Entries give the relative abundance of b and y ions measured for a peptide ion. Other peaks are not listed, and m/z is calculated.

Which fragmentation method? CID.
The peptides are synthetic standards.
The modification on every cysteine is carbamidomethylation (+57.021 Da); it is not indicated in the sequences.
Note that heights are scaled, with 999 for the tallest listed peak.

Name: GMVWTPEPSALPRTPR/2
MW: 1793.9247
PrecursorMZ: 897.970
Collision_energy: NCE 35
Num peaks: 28
272.172 57 y2
288.138 57 b3
373.219 75 y3
474.217 94 b4
497.793 999 y9(2+)
529.320 38 y4
575.265 245 b5
610.841 377 y11(2+)
626.373 207 y5
661.365 264 y12(2+)
672.317 38 b6
739.457 132 y6
754.404 302 y13(2+)
762.387 38 b14(2+)
801.360 132 b7
803.939 94 y14(2+)
810.494 94 y7
869.459 94 y15(2+)
985.445 94 b9
994.579 942 y9
1056.482 38 b10
1123.622 38 y10
1169.566 75 b11
1220.675 509 y11
1321.722 113 y12
1422.720 113 b13
1523.767 113 b14
1620.820 38 b15

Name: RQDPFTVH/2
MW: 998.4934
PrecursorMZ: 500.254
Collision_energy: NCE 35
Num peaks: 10
156.077 250 y1
255.145 70 y2
285.167 20 b2
356.193 40 y3
373.185 20 b6(2+)
400.194 999 b3
600.314 599 y5
644.315 60 b5
745.363 110 b6
844.431 569 b7

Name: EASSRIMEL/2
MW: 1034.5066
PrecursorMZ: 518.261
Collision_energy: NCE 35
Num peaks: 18
201.087 60 b2
261.145 300 y2
288.119 20 b3
375.151 20 b4
388.192 40 b7(2+)
392.185 120 y3
418.221 50 y7(2+)
452.713 999 b8(2+)
453.739 250 y8(2+)
505.269 70 y4
531.252 30 b5
644.336 60 b6
661.370 40 y5
748.402 40 y6
775.377 240 b7
835.434 100 y7
904.419 250 b8
906.471 30 y8

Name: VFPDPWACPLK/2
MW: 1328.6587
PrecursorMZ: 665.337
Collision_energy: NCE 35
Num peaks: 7
247.144 30 b2
436.228 60 y7(2+)
459.224 10 b4
542.268 999 y9(2+)
615.802 30 y10(2+)
871.449 100 y7
1083.529 150 y9

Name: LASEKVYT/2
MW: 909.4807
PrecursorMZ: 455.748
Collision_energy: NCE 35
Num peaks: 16
185.128 340 b2
265.153 20 b5(2+)
272.160 30 b3
283.129 120 y2
363.687 50 y6(2+)
382.197 90 y3
396.219 80 b7(2+)
399.206 70 y7(2+)
401.203 30 b4
510.292 50 y4
529.298 20 b5
628.366 140 b6
639.335 50 y5
726.367 999 y6
791.430 300 b7
797.404 70 y7

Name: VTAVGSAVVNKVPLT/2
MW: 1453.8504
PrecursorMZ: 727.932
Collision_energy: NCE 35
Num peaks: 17
330.202 360 y3
429.271 10 y4
513.801 20 b11(2+)
557.366 10 y5
563.335 40 b12(2+)
586.320 10 b7
611.861 50 b13(2+)
668.403 140 b14(2+)
671.409 30 y6
685.388 20 b8
770.477 30 y7
784.456 20 b9
869.545 20 y8
898.499 10 b10
1026.594 40 b11
1027.615 20 y10
1125.663 999 b12

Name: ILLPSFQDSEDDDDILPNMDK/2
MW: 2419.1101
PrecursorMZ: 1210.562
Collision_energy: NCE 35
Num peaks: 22
604.276 320 y5
671.413 10 b6
717.360 130 y6
799.471 10 b7
830.444 40 y7
914.498 20 b8
945.471 30 y8
1040.936 999 y18(2+)
1060.498 30 y9
1097.478 410 y19(2+)
1130.573 20 b10
1175.525 40 y10
1245.600 20 b11
1290.552 40 y11
1419.594 20 y12
1506.626 90 y13
1590.681 30 b14
1621.653 70 y14
1703.765 80 b15
1749.712 20 y15
1816.849 160 b16
1896.780 20 y16